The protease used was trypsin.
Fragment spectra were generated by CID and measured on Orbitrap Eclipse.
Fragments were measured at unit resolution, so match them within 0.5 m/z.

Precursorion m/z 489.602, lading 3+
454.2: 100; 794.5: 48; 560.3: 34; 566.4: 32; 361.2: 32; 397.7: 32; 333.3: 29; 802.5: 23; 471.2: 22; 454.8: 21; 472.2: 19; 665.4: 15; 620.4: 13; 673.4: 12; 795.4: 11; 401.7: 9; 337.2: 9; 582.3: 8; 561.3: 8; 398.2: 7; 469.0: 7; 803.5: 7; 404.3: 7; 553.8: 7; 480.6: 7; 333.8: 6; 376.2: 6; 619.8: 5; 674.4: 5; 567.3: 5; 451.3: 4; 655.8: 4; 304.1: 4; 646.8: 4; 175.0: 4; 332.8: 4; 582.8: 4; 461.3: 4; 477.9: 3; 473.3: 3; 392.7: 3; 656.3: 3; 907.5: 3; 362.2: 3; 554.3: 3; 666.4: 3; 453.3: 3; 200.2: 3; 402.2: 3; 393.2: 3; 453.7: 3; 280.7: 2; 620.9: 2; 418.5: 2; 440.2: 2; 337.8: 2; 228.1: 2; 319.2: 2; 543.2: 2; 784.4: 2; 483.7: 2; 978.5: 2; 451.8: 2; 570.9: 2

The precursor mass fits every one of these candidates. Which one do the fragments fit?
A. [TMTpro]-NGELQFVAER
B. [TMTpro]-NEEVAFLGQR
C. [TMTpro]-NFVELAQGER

The answer is C, [TMTpro]-NFVELAQGER. Totals of matched b and y ions: 3 for A, 3 for B and 15 for C.

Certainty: 99%
What each peak is: 280.7 [y5++], 304.1 [y2], 333.3 [b3++], 337.2 [y6++], 361.2 [y3], 362.2 [y3 isotope], 397.7 [b4++], 401.7 [y7++], 451.3 [y8++], 454.2 [b5++], 471.2 [y4-H2O], 560.3 [y5], 561.3 [y5 isotope], 566.4 [b2], 567.3 [b2 isotope], 582.3 [b8++], 646.8 [b9++], 665.4 [b3], 666.4 [b3 isotope], 673.4 [y6], 674.4 [y6 isotope], 784.4 [y7-H2O], 794.5 [b4], 795.4 [b4 isotope], 802.5 [y7], 803.5 [y7 isotope], 907.5 [b5], 978.5 [b6]